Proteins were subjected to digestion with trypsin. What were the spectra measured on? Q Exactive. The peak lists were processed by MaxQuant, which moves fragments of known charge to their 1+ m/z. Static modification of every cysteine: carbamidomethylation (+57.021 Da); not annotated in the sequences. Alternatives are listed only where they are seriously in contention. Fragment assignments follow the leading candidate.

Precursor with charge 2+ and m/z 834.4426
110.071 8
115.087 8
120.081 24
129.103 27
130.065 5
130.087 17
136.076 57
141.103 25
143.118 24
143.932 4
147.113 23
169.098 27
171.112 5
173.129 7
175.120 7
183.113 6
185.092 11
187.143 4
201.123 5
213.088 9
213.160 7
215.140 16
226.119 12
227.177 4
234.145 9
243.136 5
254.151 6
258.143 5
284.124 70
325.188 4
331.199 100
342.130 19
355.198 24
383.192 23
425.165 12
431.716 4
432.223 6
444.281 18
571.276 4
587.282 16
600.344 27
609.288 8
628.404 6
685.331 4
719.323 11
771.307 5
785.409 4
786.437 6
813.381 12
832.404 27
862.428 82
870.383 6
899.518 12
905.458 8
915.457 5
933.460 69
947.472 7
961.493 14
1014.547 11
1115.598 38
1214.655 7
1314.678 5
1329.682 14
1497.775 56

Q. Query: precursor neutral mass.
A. Result 1666.871 Da; calc: (m/z − 1.00728) × 2.

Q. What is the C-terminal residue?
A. The residue is lysine (K).

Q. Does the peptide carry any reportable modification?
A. No, nothing to report.

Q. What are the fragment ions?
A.
y3	331.199
internal PAD	284.124
y15	1497.775
y11	1115.598
y1-H2O	129.103
a2	143.118
internal PADV	383.192
y1	147.113
y4	444.281
y1-NH3	130.087
y13	1329.682
y9	899.518
y10	1014.547
y2	234.145
y12	1214.655
y6	628.404
b2	171.112

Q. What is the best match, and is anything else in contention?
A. GIPADVTDGDVLALPSK (prob. 0.99)